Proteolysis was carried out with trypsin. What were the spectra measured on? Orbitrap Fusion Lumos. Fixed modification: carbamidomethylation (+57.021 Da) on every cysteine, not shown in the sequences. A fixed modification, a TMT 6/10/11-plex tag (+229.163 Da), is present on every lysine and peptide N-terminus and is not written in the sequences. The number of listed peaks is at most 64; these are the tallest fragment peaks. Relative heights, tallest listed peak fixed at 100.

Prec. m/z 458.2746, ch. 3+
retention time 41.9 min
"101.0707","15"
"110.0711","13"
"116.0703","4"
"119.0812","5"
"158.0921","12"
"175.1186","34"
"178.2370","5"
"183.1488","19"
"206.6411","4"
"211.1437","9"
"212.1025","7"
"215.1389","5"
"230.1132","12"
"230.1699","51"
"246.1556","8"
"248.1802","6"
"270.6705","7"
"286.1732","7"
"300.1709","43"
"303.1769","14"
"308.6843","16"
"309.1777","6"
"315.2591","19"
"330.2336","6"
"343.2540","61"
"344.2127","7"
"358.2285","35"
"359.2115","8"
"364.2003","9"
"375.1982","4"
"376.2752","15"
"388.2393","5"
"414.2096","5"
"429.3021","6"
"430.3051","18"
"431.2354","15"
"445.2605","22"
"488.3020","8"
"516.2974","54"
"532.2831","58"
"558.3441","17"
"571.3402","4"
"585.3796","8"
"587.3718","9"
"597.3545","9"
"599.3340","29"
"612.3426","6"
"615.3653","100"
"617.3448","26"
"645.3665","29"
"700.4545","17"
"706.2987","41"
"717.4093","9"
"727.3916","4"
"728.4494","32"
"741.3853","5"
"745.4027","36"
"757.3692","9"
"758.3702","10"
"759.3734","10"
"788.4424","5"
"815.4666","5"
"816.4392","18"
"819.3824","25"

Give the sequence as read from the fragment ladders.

Converting the precursor at m/z 458.2746 (3+) to neutral mass gives 1371.802 Da.

y-ion ladder, read starting at the C-terminus, from H2O plus a proton (19.018):
y1 175.1186: +156.1008 = R
y2 246.1556: +71.0370 = A
y3 303.1769: +57.0213 = G
y4 431.2354: +128.0585 = Q
y5 532.2831: +101.0477 = T
y6 645.3665: +113.0834 = L/I
y8 815.4666: +170.1001 = maybe A + V, or G + L/I; order not shown
Going from the last y ion to the whole peptide (MH+): 557.34 = an open gap

Beginning at a proton (1.007), read the b ions from the N-terminus:
b1 358.2285: +357.2212 = Q with the terminal +229.16
b3 558.3441: +200.1156 = maybe L/I + S, or T + V; order not shown
b4 615.3653: +57.0212 = G
b5 728.4494: +113.0841 = L/I

Putting the steps together: Q[200.1156]GLLTQGAR. This is not a full sequence. Each L may be isoleucine.

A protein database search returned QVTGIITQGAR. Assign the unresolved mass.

The gap of 200.1156 is VT, calculated 200.116.
Its calculated mass is 1371.804 Da, and the precursor gives 1371.802.

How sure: secure
Ion assignments: 175.1186 y(1) | 246.1556 y(2) | 303.1769 y(3) | 431.2354 y(4) | 532.2831 y(5) | 645.3665 y(6) | 815.4666 y(8) | 358.2285 b(1) | 558.3441 b(3) | 615.3653 b(4) | 728.4494 b(5) | 158.0921 y(1)-NH3 | 414.2096 y(4)-NH3 | 597.3545 b(4)-H2O | 330.2336 a(1) | 429.3021 a(2) | 587.3718 a(4) | 700.4545 a(5) | 101.0707 imm. Q | 230.1699 intact tag